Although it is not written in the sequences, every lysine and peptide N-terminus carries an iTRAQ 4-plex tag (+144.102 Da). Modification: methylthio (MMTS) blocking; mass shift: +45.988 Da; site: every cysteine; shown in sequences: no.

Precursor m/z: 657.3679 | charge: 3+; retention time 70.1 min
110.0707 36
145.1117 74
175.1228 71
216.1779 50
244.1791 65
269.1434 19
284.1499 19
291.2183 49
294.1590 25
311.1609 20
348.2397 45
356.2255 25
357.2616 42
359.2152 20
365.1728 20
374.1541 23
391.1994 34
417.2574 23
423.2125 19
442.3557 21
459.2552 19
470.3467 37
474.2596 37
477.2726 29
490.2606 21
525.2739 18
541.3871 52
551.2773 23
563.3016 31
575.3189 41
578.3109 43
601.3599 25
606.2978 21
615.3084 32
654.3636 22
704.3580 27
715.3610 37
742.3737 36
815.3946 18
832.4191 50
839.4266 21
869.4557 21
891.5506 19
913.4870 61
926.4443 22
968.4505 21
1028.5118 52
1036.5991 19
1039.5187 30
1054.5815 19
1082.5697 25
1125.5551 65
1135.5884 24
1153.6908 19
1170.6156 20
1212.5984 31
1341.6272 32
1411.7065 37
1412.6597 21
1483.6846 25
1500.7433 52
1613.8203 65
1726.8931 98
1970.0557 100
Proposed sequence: VILAAESPGRQEALSER (0.99)
Formula: C81[13C]3H144N25[15N]O28
Monoisotopic mass: 1969.0714 Da
Mass error: +5.3 ppm
Bond coverage: 9 of 16
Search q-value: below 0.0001
Protein: Transcription-repair-coupling factor (mfd, A0A2W1K7B8)
Position in protein: 380-396
Species: Acidithiobacillus ferrooxidans
Observed mass: 1969.082 Da
Peak annotations: y3 391.1994 | y5 575.3189 | y6 704.3580 | y7 832.4191 | y11++ 615.3084 | y13++ 715.3610 | y14 1500.7433 | y15 1613.8203 | y16 1726.8931 | b1 244.1791 | b2 357.2616 | b3 470.3467 | b4 541.3871 | y7-NH3 815.3946 | y9-NH3 1028.5118 | y10-NH3 1125.5551 | y11-NH3 1212.5984 | y12-NH3 1341.6272 | y13-H2O 1411.7065 | y13-NH3 1412.6597 | y14-NH3 1483.6846 | y14-NH3++ 742.3737 | a3 442.3557

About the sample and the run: The biological material was derived from Acidithiobacillus ferrooxidans ATCC 53993. Sample conditions: strain: ATCC 53993; material: cells; itraq mix: control (114), adapted to 100 mM CdSO4 (115), 60 min shock in 75 mM CdSO4 (116). Proteins were cut into peptides with trypsin. The instrument used was TripleTOF 5600.